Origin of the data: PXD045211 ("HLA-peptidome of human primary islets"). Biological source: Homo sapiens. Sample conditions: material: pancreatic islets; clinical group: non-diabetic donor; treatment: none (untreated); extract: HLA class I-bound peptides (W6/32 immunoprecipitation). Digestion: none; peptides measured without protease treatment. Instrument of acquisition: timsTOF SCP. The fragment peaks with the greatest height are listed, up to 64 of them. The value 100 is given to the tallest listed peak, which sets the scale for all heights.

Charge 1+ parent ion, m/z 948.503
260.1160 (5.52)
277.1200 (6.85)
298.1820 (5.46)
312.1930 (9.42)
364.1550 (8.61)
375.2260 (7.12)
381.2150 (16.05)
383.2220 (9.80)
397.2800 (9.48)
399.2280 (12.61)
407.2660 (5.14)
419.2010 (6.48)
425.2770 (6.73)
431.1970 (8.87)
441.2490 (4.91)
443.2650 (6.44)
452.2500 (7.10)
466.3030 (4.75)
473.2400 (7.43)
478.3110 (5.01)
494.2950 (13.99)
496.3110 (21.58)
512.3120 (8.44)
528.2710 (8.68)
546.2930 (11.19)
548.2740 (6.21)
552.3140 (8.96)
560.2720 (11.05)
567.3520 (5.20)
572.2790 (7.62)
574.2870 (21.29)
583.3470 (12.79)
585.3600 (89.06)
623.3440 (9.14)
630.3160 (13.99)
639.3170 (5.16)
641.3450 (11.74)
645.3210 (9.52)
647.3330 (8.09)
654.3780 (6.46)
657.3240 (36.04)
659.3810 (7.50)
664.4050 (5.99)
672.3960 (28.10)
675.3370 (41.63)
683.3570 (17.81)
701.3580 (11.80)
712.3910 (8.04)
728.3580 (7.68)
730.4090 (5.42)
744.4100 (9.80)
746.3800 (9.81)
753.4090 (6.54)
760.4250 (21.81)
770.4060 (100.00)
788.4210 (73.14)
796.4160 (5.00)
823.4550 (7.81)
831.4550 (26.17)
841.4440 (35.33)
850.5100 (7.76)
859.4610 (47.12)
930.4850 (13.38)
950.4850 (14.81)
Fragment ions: 770.4060 (b7-H2O), 585.3600 (y6), 788.4210 (b7), 859.4610 (b8), 675.3370 (b6), 657.3240 (b6-H2O), 841.4440 (b8-H2O), 672.3960 (y7), 831.4550 (a8), 760.4250 (a7), 496.3110 (int. PLTLA), 574.2870 (b5), 399.2280 (int. SPLT), 546.2930 (a5), 312.1930 (int. PLT), 364.1550 (b3), 375.2260 (y4), 277.1200 (b2), 425.2770 (int. PLTL), 654.3780 (y7-H2O), 298.1820 (int. SPL), 567.3520 (y6-H2O)
Hits:
1. FESPLTLAA [99%]
Chemical formula: C44H69N9O14; Theoretical neutral mass: 947.4964 Da; Cleavages seen: 6 of 8; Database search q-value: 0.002; Neutral mass: 947.496 Da